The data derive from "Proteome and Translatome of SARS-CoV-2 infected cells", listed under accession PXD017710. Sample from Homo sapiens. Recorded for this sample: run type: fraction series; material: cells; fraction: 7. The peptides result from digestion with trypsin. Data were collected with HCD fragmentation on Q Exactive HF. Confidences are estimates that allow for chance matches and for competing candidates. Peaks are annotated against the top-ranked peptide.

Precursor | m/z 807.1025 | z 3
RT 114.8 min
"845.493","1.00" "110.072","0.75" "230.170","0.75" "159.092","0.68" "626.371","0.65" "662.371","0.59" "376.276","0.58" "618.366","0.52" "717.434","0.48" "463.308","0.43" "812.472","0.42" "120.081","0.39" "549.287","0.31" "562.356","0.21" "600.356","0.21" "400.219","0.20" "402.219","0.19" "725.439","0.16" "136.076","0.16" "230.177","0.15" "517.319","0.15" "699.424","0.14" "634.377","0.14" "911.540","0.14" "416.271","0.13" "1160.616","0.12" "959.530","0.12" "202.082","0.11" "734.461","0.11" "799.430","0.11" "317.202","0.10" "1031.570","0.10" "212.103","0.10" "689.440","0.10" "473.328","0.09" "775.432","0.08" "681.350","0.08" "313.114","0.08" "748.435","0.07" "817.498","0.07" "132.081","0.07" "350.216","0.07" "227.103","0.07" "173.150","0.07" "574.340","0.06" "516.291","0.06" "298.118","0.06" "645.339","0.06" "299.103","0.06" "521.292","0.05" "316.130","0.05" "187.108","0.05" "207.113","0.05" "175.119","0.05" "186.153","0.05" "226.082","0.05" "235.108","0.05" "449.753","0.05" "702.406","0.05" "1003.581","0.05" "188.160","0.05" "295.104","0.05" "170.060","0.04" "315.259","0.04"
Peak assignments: 376.276 (y1), 463.308 (y2), 626.371 (y3), 725.439 (y4), 812.472 (y5), 911.540 (y6), 317.202 (b1), 416.271 (b2), 517.319 (b3), 618.366 (b4), 717.434 (b5), 845.493 (b6), 1031.570 (b7), 1160.616 (b8), 521.292 (y7-NH3++), 600.356 (b4-H2O), 699.424 (b5-H2O), 689.440 (a5), 817.498 (a6), 1003.581 (a7), 187.108 (internal-VS), 202.082 (internal-NS), 207.113 (internal-SF-CO), 235.108 (internal-SF), 298.118 (internal-WE-H2O), 316.130 (internal-WE), 120.081 (Imm-F), 136.076 (Imm-Y), 159.092 (Imm-W), 230.170 (tag ion)
Top candidate: [+229.1629]-SVTTVQWENSFVSVYSK[+229.1629]
Match confidence: very strong, 99%
Mods: a TMT 6/10/11-plex tag on the N-terminus and a TMT 6/10/11-plex tag on K17; Formula: C105[13C]8H173N23[15N]2O33; Intensity explained: 65%; Residues whose order the peaks leave open: N9-F11